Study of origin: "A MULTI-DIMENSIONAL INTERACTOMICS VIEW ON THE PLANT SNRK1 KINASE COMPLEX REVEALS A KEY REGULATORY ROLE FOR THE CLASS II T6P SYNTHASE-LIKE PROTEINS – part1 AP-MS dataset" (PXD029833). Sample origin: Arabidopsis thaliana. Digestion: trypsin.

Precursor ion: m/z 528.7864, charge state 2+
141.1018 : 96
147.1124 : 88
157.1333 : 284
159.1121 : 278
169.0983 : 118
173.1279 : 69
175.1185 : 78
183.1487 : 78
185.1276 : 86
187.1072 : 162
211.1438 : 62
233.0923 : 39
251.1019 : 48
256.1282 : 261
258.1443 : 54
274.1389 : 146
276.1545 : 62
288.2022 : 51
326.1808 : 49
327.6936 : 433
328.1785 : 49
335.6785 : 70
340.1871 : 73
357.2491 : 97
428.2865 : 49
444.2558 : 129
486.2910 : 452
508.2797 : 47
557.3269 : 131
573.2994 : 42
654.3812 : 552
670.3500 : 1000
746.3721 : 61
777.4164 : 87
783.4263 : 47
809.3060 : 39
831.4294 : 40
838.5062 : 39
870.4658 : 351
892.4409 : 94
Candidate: SVSIPETPAR
How sure: 99%
Calculated monoisotopic mass: 1055.5611 Da | Precursor error: -2.7 ppm | Explained intensity: 49% | Bonds covered: 6 of 9 | Observed mass: 1055.558 Da | Order taken from the database: S1-V2, T7-A9
Peak labels: y1 175.12; y4 444.26; y5 573.30; y6 670.35; y6++ 335.68; y7 783.43; y8 870.47; b2 187.11; b3 274.14; y3-NH3 326.18; b2-H2O 169.10; b3-H2O 256.13; a2 159.11; internal IP-CO 183.15; internal IP 211.14; internal IPE 340.19
Likely also present: YDGYEAPIK [z=2] - y1 147.11; y3 357.25; y4 428.29; y5 557.33; y7 777.42; y8 892.44